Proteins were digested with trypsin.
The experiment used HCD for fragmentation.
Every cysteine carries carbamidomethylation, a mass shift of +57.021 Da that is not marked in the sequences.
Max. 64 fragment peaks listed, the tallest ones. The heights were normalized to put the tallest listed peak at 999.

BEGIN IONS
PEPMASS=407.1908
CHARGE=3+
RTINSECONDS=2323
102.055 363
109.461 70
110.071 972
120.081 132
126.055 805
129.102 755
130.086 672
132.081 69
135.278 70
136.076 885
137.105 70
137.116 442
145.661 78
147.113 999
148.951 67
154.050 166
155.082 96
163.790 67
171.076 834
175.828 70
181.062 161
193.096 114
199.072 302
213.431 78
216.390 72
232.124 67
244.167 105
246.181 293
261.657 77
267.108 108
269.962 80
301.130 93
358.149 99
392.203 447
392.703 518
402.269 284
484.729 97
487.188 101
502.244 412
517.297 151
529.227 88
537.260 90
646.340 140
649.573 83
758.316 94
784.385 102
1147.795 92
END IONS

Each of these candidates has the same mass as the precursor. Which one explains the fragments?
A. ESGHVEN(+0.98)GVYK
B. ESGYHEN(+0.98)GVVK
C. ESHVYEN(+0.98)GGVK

B, that is, ESGYHEN(+0.98)GVVK.

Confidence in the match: almost certain, 99%
Annotation: 147.113 y1; 246.181 y2; 402.269 y4; 517.297 y5; 646.340 y6; 392.203 y7++; 502.244 y9++; 129.102 y1-H2O; 130.086 y1-NH3; 199.072 b2-H2O; 102.055 a1; 267.108 int. HE; 301.130 int. YH; 358.149 int. GYH; 110.071 imm. H; 136.076 imm. Y